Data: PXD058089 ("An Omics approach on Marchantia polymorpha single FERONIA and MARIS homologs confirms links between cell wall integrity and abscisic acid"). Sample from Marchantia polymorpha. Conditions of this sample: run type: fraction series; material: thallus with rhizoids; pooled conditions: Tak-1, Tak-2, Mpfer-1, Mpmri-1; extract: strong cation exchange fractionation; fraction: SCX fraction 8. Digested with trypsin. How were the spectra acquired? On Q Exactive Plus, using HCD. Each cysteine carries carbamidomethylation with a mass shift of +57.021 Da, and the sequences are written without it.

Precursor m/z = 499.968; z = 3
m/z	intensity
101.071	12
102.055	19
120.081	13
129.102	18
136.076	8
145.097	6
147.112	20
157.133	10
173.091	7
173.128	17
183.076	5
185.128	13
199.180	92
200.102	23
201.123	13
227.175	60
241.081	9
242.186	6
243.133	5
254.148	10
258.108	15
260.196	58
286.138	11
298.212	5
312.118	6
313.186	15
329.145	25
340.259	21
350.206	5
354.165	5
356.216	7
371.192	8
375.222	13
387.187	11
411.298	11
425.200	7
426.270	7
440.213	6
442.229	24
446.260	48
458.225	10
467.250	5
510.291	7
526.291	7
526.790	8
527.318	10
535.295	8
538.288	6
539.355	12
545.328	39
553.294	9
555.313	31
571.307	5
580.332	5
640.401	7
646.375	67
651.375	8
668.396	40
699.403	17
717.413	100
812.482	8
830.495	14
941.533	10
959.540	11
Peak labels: [(147.112, "y(1) +K"), (260.196, "y(2) +L"), (375.222, "y(3) +D"), (446.260, "y(4) +A"), (545.328, "y(5) +V"), (646.375, "y(6) +T"), (717.413, "y(7) +A"), (830.495, "y(8) +I"), (959.540, "y(9) +E"), (227.175, "b(2) +LL"), (340.259, "b(3) +I"), (411.298, "b(4) +A"), (539.355, "b(5) +Q"), (668.396, "b(6) +E"), (129.102, "y(1)-H2O"), (242.186, "y(2)-H2O"), (527.318, "y(5)-H2O"), (699.403, "y(7)-H2O"), (350.206, "y(7)-H2O++"), (812.482, "y(8)-H2O"), (941.533, "y(9)-H2O"), (535.295, "y(10)-H2O++"), (571.307, "y(11)-NH3++"), (651.375, "b(6)-NH3"), (199.180, "a(2)"), (640.401, "a(6)"), (145.097, "int(AT-CO)"), (157.133, "int(IA-CO)"), (173.091, "int(AT)"), (173.128, "int(TV-CO)"), (185.128, "int(IA)"), (200.102, "int(AQ)"), (201.123, "int(TV)"), (243.133, "int(EI)"), (258.108, "int(QE)"), (286.138, "int(VAD)"), (298.212, "int(LIA)"), (313.186, "int(IAQ)"), (329.145, "int(AQE)"), (371.192, "int(QEI)"), (387.187, "int(TVAD)"), (426.270, "int(LIAQ)"), (442.229, "int(IAQE)"), (101.071, "immonium Q"), (102.055, "immonium E")]
Leading candidate: LLIAQEIATVADLK
How sure: 0.99
Monoisotopic mass: 1496.8814 Da
Bond coverage: 12 of 13
Protein: Pyruvate dehydrogenase E1 component subunit alpha (AXG93_2556s1140, A0A176VEE8)
Measured neutral mass: 1496.882 Da